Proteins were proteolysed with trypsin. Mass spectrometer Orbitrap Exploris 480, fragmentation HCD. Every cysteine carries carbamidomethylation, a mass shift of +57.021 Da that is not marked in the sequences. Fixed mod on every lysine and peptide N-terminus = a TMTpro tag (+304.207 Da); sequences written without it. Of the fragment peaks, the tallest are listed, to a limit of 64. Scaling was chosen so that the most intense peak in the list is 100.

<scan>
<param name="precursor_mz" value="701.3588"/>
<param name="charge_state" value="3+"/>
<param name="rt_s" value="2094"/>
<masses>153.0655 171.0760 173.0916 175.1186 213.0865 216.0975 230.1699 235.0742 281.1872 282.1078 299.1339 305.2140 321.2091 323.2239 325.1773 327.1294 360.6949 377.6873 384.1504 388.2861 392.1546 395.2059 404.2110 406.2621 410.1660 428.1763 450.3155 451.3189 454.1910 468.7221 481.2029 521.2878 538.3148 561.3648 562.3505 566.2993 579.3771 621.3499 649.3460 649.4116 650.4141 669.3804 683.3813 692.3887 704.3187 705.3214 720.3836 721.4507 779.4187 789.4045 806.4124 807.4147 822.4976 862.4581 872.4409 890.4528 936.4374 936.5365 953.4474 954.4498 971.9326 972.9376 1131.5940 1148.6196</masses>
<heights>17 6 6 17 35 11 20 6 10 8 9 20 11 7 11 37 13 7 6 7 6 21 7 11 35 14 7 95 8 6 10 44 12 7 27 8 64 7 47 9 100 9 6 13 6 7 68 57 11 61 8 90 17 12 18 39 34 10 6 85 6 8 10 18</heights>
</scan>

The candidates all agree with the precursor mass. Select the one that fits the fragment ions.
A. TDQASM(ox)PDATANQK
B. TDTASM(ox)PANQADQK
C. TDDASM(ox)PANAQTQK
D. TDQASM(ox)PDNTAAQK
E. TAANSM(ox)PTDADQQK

D: TDQASM(ox)PDNTAAQK. The matched b and y ions number 10 for A, 4 for B, 4 for C, 13 for D and 3 for E.

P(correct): 99%
Identified fragments:
y1 451.3189
y2 579.3771
y3 650.4141
y4 721.4507
y5 822.4976
y6 936.5365
y8 1148.6196
b1 406.2621
b2 521.2878
b3 649.3460
b4 720.3836
b5 807.4147
b6 954.4498
y2-H2O 561.3648
y2-NH3 562.3505
y8-NH3 1131.5940
y8-NH3²⁺ 566.2993
b5-H2O 789.4045
b6-CH4SO 890.4528
b6-H2O 936.4374
a3 621.3499
a4 692.3887
a5 779.4187
internal TA 173.0916
internal PD 213.0865
internal NT 216.0975
internal SM(ox) 235.0742
internal PDN 327.1294
internal PDNT 428.1763
whole tag 305.2140